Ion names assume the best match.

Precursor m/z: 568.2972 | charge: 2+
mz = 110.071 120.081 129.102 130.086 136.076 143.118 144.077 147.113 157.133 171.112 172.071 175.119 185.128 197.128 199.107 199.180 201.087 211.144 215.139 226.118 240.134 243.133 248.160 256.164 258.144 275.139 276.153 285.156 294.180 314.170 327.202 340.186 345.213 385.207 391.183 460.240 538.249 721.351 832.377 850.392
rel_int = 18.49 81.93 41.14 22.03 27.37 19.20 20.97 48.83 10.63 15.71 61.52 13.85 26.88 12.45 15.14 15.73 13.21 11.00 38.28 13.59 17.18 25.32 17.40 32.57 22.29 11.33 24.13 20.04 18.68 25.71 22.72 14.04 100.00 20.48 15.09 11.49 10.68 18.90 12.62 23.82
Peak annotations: y1 = 147.113, y2 = 276.153, y3 = 391.183, y4 = 538.249, b2 = 243.133, y1-H2O = 129.102, y1-NH3 = 130.086, y2-H2O = 258.144, a2 = 215.139, immonium F = 120.081
Assignment: ELLLEFN(+0.98)EK, confident, 99%
Elemental formula: C52H82N10O18; Calculated monoisotopic mass: 1134.5809 Da; Matched intensity: 33%; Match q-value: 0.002; Protein match: Bis(5'-nucleosyl)-tetraphosphatase [asymmetrical] (LOC118265946, A0A2H1WF52); Location: 128-136; Protein's organism: Spodoptera frugiperda; Measured neutral mass: 1134.580 Da

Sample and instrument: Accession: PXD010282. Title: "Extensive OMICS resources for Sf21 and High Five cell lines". Species listed for the study: Spodoptera frugiperda and Trichoplusia ni. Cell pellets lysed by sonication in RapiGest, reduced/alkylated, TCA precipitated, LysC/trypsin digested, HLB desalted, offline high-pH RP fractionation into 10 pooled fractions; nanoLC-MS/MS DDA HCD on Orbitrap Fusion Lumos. Sample details: strain: Sf21; material: cells; extract: tryptic peptides, high pH reversed-phase prefractionated; method: MaxQuant Andromeda peak list, HCD FTMS. Protease: trypsin. Peaks come from MaxQuant's processed lists, in which most multiply charged fragments are given as 1+.